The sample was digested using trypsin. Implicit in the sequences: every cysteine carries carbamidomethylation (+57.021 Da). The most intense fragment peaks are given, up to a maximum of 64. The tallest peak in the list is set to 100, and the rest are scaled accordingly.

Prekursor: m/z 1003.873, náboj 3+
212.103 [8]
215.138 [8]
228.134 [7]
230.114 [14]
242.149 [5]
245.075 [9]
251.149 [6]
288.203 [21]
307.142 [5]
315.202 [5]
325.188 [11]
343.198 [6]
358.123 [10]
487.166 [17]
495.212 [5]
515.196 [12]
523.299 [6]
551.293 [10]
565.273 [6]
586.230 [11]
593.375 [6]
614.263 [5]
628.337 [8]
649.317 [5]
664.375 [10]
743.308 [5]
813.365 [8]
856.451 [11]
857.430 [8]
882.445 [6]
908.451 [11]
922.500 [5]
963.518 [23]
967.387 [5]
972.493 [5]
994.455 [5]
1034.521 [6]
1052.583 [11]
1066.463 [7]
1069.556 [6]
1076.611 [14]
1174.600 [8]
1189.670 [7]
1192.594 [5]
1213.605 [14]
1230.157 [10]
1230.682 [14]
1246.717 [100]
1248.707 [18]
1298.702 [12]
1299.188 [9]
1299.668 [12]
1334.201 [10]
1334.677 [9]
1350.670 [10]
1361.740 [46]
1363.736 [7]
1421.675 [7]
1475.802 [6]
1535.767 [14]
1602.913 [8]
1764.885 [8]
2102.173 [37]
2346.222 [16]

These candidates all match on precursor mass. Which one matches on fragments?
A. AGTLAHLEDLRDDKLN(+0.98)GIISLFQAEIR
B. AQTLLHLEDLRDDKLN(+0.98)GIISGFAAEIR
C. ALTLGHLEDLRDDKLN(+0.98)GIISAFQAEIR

A (AGTLAHLEDLRDDKLN(+0.98)GIISLFQAEIR). The matched b and y ions number 18 for A, 7 for B and 1 for C.

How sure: very high
Annotated peaks:
212.10  b3-H2O
215.14  internal-TL
230.11  b3
245.08  internal-ED
251.15  internal-HL
288.20  y2
315.20  a4
325.19  b4-H2O
343.20  b4
523.30  a6
551.29  b6
664.38  b7
882.45  b16++
908.45  b9
963.52  y8
1076.61  y9
1230.16  y21++
1246.72  y11
1298.70  y22++
1334.20  y23++
1361.74  y12
1535.77  b14
1602.91  y14
2102.17  y18
2346.22  y20